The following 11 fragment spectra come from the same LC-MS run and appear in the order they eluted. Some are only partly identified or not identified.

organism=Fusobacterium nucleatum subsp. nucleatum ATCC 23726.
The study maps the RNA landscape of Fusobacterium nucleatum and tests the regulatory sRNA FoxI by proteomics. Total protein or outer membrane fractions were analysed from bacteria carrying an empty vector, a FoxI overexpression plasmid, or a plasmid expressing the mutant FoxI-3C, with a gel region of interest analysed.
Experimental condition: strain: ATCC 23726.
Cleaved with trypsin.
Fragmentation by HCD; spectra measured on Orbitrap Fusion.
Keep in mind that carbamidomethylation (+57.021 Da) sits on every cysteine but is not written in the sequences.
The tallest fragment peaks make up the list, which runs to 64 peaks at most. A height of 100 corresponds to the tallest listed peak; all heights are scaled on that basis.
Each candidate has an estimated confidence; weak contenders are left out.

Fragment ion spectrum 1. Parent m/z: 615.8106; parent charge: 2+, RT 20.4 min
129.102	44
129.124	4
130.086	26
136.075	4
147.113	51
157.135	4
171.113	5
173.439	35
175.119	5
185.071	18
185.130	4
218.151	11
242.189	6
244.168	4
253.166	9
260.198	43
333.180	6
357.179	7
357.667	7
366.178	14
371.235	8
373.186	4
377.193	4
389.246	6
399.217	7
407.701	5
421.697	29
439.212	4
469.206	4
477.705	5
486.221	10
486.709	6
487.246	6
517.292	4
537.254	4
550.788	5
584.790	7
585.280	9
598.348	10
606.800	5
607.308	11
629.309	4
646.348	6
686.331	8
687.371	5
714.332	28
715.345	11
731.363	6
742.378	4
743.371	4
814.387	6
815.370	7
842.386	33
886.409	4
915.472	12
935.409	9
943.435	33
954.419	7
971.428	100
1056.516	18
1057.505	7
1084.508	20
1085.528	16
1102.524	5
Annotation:
b7	971.428
y1	147.113
y1-H2O	129.102
y2	260.198
b6	842.386
a7	943.435
b6++	421.697
b5	714.332
y1-NH3	130.086
b8	1084.508
a8	1056.516
precursor-NH3++	607.308
b7++	486.221
y7	935.409
b4	585.280
a5	686.331
y3-H2O	371.235
b5++	357.667
y5	646.348
a6	814.387
y2-H2O	242.189
y3	389.246
precursor-H2O++	606.800
b7-NH3++	477.705
y5-NH3	629.309
y4	517.292
y8-H2O++	537.254
b3-NH3	439.212
Peptide: [Delta:H(2)C(2)]-LRCEEQELK
Estimated probability: 0.80

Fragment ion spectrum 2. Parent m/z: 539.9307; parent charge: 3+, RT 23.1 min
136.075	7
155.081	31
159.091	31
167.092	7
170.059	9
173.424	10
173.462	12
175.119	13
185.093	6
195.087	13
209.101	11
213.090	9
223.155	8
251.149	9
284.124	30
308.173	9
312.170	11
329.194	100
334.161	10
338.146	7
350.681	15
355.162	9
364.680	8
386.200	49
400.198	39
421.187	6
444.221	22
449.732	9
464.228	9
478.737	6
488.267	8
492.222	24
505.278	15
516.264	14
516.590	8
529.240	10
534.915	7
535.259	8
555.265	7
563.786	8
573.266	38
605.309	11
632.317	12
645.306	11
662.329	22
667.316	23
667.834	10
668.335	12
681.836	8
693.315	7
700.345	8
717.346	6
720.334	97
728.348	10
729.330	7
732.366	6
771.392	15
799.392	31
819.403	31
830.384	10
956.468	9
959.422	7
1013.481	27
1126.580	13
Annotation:
y3	329.194
y6	720.334
b8++	400.198
y5	573.266
b2	155.081
b8	799.392
y7	819.403
b3	284.124
y9	1013.481
b5	492.222
y4	444.221
b7	662.329
a8	771.392
internal GH	195.087
y10	1126.580
y1	175.119
y12++ isotope	668.335
y11++	632.317
b6	605.309
y3-NH3	312.170
b12++	645.306
y12++	667.834
a5	464.228
b4	355.162
y8	956.468
internal HL	251.149
b9++	449.732
internal HLG	308.173
internal HL-CO	223.155
y10++	563.786
y10-NH3++	555.265
internal EAH	338.146
internal GH-CO	167.092
y8++	478.737
y13++	732.366
Peptide: [Delta:H(2)C(2)]-AGEAHLGHVFEDGPR
Estimated probability: 0.85
Mass error: +0.4 ppm
Intensity explained: 68%
Bonds covered: 12 of 14
Species: Fusobacterium nucleatum
Stretches of unproven order: A1-G2, G13-P14

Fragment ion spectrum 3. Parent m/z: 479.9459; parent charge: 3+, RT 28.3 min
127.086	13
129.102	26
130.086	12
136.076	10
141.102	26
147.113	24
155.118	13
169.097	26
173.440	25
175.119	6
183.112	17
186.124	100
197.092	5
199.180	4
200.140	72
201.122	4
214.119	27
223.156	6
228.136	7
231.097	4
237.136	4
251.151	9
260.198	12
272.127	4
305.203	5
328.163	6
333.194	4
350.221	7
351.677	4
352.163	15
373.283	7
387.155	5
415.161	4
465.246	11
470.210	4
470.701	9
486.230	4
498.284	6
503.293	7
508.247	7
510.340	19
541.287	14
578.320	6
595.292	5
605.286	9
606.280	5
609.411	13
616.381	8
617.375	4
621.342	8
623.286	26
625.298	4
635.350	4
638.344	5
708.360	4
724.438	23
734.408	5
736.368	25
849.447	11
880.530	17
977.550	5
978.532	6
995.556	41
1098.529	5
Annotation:
a2	186.124
y9	995.556
b2	214.119
y1-H2O	129.102
y1	147.113
y6	724.438
y4	510.340
y8	880.530
internal DVH	352.163
y5	609.411
y2	260.198
y1-NH3	130.086
internal DVHI	465.246
y3	373.283
internal VHI	350.221
y9-NH3	978.532
y9++	498.284
b3	328.163
y9-H2O	977.550
b2-NH3	197.092
internal N[Deamidated]GVD	387.155
b6-H2O	595.292
internal N[Deamidated]GV	272.127
Peptide: NVNIN[Deamidated]GVDVHILK isolated at M+2
Estimated probability: 0.75
Not ruled out: NVNINGVDVHILK isolated at M+3, 0.15
Species: Fusobacterium nucleatum

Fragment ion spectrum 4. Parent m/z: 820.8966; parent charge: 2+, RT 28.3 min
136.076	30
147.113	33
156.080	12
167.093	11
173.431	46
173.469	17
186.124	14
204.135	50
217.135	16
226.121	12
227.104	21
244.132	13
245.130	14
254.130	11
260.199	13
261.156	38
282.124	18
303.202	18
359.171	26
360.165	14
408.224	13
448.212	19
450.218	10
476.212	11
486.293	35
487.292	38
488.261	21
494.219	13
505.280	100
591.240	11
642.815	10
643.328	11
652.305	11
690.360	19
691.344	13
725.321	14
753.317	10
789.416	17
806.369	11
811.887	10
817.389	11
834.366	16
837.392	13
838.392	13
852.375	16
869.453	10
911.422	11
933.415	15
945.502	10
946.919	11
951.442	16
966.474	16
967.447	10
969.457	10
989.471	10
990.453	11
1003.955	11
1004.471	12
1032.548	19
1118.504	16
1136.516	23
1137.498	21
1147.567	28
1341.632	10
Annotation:
y4	505.280
y2	261.156
y1	147.113
internal PFN	359.171
b11	1136.516
y6	690.360
y10	1032.548
y7	789.416
b9	951.442
b8-H2O	834.366
b8	852.375
b11-H2O	1118.504
b9-H2O	933.415
y2-NH3	244.132
y3	408.224
b5-H2O	591.240
b10-H2O	990.453
b7	753.317
y9	945.502
precursor-H2O++	811.887
Peptide: [Carbamyl]-WAGHNSGVVGQPFNK
Estimated probability: 0.90
Mass error: -4.2 ppm
Intensity explained: 37%
Bonds covered: 9 of 14
Species: Fusobacterium nucleatum
Stretches of unproven order: W1-N5, G10-Q11

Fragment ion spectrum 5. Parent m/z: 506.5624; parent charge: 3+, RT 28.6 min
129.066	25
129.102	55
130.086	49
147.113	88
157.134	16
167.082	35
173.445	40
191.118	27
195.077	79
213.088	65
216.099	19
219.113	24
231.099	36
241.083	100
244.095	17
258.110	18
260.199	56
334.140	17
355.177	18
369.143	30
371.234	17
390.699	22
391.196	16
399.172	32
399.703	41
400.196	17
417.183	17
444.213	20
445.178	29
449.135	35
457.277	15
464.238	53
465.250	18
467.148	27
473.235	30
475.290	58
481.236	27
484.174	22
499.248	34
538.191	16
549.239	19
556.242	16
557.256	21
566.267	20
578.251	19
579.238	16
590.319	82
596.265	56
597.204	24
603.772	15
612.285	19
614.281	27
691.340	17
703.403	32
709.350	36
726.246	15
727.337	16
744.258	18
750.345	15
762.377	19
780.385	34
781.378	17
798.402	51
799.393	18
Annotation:
b2-H2O	241.083
y1	147.113
y4	475.290
y2	260.199
y5-H2O	596.265
y1-H2O	129.102
y8-H2O++	464.238
y7	798.402
y1-NH3	130.086
y7++	399.703
a2	231.099
y6-H2O	709.350
y7-H2O	780.385
y8++	473.235
b3-H2O	369.143
internal AF-CO	191.118
y5	614.281
internal AF	219.113
b4-H2O	484.174
y7-H2O++	390.699
y10-H2O++	557.256
y10++	566.267
internal SQ	216.099
internal EQ	258.110
y6-H2O++	355.177
internal DAF	334.140
y3-NH3	371.234
y7-NH3	781.378
internal QD	244.095
y7-NH3++	391.196
y4-H2O	457.277
Peptide: EEQDAFALDSQLK, carrying an aluminium ion in place of three protons (+23.958 Da) at an undetermined site
Estimated probability: 0.90
Species: Fusobacterium nucleatum

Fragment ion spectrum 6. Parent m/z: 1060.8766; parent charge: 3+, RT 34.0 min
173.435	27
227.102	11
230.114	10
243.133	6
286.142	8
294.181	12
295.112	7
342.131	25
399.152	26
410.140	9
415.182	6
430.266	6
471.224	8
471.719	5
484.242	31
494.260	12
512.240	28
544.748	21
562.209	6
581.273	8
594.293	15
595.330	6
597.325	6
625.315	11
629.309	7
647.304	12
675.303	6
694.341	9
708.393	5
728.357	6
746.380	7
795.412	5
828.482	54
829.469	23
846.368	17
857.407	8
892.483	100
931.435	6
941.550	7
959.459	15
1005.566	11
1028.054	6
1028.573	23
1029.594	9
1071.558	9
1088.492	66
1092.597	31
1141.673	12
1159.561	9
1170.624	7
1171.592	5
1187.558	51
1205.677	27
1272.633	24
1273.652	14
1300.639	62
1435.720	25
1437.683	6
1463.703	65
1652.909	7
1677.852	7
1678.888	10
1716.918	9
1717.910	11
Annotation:
y8	892.483
b9	1088.492
b12	1463.703
b11	1300.639
y8-CH4SO	828.482
b10	1187.558
y10	1092.597
internal PEDGI	512.240
y11	1205.677
internal PEDG	399.152
internal PED	342.131
b9++	544.748
b7	846.368
b8	959.459
y4	494.260
internal PE	227.102
y16 isotope	1717.910
y9	1005.566
y16	1716.918
a10	1159.561
b8-H2O++	471.224
internal DGI	286.142
y16-CH4SO	1652.909
internal LE	243.133
internal EDGI	415.182
b16++	931.435
y4-CH4SO	430.266
y6	708.393
b8-NH3++	471.719
Peptide: REEENSTLEVIYPEDGIISIPSTIM[Oxidation]TVK isolated at M+1
Estimated probability: 0.90
Intensity explained: 64%
Bonds covered: 13 of 27
Species: Fusobacterium nucleatum
Stretches of unproven order: R1-T7, P13-G16, P21-S22, T23-I24, M25-K28

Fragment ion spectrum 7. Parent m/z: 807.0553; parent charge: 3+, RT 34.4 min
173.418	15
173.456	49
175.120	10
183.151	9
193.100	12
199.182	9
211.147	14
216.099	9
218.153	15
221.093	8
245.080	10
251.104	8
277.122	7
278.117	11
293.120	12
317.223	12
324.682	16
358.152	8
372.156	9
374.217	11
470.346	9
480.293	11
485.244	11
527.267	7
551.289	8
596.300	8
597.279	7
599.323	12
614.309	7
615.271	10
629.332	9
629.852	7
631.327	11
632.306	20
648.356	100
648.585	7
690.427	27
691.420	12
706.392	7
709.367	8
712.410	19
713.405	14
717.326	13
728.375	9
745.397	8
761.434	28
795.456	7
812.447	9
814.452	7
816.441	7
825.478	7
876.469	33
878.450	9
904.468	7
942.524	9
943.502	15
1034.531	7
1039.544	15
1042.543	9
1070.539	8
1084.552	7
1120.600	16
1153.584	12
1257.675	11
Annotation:
y5	648.356
y7	876.469
y6	761.434
b6	632.306
y5++	324.682
y8	1039.544
y9	1153.584
y5-NH3	631.327
y1	175.120
b6-NH3	615.271
y4	551.289
Peptide: STTDNILIDEYNYDIPFTQR isolated at M+1
Estimated probability: 0.70
Not ruled out: STTDNILLDEYNYDIPFTQR isolated at M+1, 0.20

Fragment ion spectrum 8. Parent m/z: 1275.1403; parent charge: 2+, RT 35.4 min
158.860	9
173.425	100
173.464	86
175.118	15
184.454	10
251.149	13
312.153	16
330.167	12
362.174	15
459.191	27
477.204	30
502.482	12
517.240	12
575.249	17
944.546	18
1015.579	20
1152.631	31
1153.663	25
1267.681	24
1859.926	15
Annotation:
y10	1152.631
b4	477.204
b4-H2O	459.191
y11	1267.681
y9	1015.579
y8	944.546
b3-H2O	312.153
y1	175.118
internal ITM[Oxidation]	362.174
y17	1859.926
b3	330.167
Peptide: DITM[Oxidation]IVGN[Deamidated]GYTVDHAAITLEELR isolated at M+1
Estimated probability: 0.90
Intensity explained: 44%
Bonds covered: 8 of 22
Species: Fusobacterium nucleatum
Stretches of unproven order: D1-T3, I5-V6, G7-V12, A16-L22

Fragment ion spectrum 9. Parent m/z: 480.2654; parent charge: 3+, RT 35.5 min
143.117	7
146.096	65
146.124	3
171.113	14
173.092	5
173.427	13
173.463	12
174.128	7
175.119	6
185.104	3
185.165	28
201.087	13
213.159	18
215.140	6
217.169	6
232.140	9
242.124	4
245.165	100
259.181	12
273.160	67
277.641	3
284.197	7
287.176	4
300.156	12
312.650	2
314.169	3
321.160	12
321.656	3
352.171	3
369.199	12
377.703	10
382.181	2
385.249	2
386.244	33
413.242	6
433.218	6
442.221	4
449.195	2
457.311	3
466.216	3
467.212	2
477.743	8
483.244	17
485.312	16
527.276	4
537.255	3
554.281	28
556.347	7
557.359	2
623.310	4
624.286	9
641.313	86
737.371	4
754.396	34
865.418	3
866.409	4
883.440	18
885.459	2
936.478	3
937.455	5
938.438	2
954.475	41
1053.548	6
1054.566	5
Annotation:
a2	245.165
y6	641.313
b2	273.160
y9	954.475
y7	754.396
b3	386.244
y5	554.281
internal IV-CO	185.165
internal IV	213.159
y8	883.440
y4	483.244
b4	485.312
internal VA	171.113
internal AE	201.087
y6++	321.160
internal VAE	300.156
y3	369.199
y7++	377.703
y6-NH3	624.286
y2	232.140
y9++	477.743
internal VA-CO	143.117
b5	556.347
internal IVA	284.197
y1	175.119
y8-H2O++	433.218
y10	1053.548
internal IVAE	413.242
y9-NH3	937.455
internal AE-CO	173.092
y8-NH3	866.409
y7-NH3	737.371
y8++	442.221
y10++	527.276
y4++	242.124
y8-H2O	865.418
y5++	277.641
y3-NH3	352.171
y9-H2O	936.478
internal AEI	314.169
y5-NH3	537.255
y3++	185.104
y4-NH3	466.216
y6-NH3++	312.650
Peptide: [Delta:H(2)C(2)]-VFIVAEISANHGR
Estimated probability: 0.90
Mass error: +1.1 ppm
Intensity explained: 81%
Bonds covered: 11 of 12
Species: Fusobacterium nucleatum
Stretches of unproven order: V1-F2

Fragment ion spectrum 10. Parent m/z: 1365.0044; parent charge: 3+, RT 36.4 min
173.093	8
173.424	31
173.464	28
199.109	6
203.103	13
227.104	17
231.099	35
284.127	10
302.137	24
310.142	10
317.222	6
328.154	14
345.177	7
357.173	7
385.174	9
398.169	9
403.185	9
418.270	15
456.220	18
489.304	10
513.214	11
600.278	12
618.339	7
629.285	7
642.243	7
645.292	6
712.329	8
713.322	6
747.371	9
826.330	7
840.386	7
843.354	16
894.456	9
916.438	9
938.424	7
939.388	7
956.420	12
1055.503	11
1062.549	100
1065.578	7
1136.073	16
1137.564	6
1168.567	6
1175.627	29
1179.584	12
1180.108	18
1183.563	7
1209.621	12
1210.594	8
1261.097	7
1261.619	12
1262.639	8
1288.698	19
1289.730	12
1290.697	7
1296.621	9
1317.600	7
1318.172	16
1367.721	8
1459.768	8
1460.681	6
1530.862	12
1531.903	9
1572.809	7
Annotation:
y10	1062.549
b2	231.099
y11	1175.627
b3	302.137
y12	1288.698
y22++	1180.108
internal PE	227.104
y24++	1318.172
y4	418.270
internal TPE	328.154
a2	203.103
y23++	1261.619
y14	1530.862
internal TPE-H2O	310.142
y5	489.304
b3-H2O	284.127
b4	403.185
b4-H2O	385.174
y8	894.456
y25++	1367.721
internal AT	173.093
b7-H2O	712.329
b8-H2O	840.386
b6	629.285
y6	618.339
internal TP	199.109
y3	317.222
internal PAFEEA	645.292
Peptide: TEATPETQGSNELVIYSPN[Deamidated]ADDEVNKIIPAFEEATGIK isolated at M+1
Estimated probability: 0.50
Not ruled out: TEATPETQGSNELVIYSPNADDEVNKIIPAFEEATGIK isolated at M+2, 0.20; TEATPETQGSN[Deamidated]ELVIYSPNADDEVNKIIPAFEEATGIK isolated at M+1, 0.10
Species: Fusobacterium nucleatum

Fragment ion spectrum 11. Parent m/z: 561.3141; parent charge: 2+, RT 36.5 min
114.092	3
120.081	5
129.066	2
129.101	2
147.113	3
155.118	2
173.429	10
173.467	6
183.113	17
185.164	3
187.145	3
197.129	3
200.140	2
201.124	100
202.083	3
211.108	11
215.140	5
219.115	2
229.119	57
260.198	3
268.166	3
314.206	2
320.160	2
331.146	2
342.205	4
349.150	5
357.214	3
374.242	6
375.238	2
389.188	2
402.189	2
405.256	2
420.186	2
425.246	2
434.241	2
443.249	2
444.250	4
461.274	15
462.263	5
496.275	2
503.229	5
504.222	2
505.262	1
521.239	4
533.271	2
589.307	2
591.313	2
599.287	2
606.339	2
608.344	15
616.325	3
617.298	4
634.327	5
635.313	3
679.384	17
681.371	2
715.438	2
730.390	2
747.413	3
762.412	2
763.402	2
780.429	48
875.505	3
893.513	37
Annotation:
a2	201.124
b2	229.119
y7	780.429
y8	893.513
y6	679.384
y5	608.344
y4	461.274
b2-H2O	211.108
y3	374.242
internal FSN	349.150
Imm-F	120.081
internal IT	215.140
b3	342.205
y4-NH3	444.250
internal IT-CO	187.145
y8-H2O	875.505
y2	260.198
internal SN	202.083
y3-NH3	357.214
internal IT-H2O	197.129
y1	147.113
y7-NH3	763.402
internal TAF	320.160
y7-H2O	762.412
a3	314.206
b4-H2O	425.246
internal AF	219.115
y1-H2O	129.101
b4	443.249
b7-H2O	730.390
y5-NH3	591.313
b5-H2O	496.275
Peptide: [Formyl]-SIITAFSNIK
Estimated probability: 0.60
Not ruled out: S[Formyl]IITAFSNIK, 0.25